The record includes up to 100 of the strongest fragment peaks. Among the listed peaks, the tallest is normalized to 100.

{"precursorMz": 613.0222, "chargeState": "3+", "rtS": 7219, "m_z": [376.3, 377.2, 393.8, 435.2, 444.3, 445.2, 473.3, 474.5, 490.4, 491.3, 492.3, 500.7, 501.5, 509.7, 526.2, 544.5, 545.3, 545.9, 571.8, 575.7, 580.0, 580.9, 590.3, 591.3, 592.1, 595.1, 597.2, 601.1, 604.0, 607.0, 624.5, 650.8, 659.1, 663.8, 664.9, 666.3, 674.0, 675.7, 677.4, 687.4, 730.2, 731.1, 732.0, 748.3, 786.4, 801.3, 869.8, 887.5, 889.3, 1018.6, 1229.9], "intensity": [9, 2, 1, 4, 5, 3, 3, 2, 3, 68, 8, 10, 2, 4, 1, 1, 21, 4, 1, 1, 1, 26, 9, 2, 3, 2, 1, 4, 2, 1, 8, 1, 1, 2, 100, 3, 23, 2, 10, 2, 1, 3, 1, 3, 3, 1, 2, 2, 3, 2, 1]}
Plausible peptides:
#1 [TMT6plex]-VGTSLVTMAASVDK[TMT6plex] - 0.99
Mods: a TMT 6/10/11-plex tag on the N-terminus and a TMT 6/10/11-plex tag on K14
Precursor error: +0.8 ppm
Bond coverage: 8 of 13
Organism: Paratrimastix pyriformis
Neutral mass: 1836.045 Da
Residues the ladder does not order: V1-V6
Ions assigned:
mz,ion
664.9,b12-H2O²⁺
491.3,y2
580.9,b10²⁺
674.0,b12²⁺
545.3,b9²⁺
500.7,b8-H2O²⁺
677.4,y4
590.3,y3
376.3,y1
624.5,b11²⁺
492.3,y2 M+1
444.3,b7²⁺
435.2,b7-H2O²⁺
509.7,b8²⁺
748.3,y5
786.4,b6
473.3,y2-H2O
591.3,y3 M+1
887.5,b7
377.2,y1 M+1

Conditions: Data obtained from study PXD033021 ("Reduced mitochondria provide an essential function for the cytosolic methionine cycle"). This sample is of Paratrimastix pyriformis origin. Conditions of this sample: material: cells; tmt channels: differential centrifugation subcellular fractions (LOPIT). Digested with trypsin. Precursors were fragmented using CID; instrument: Orbitrap Fusion. Fragment masses are of low resolution, good to about 0.5 m/z.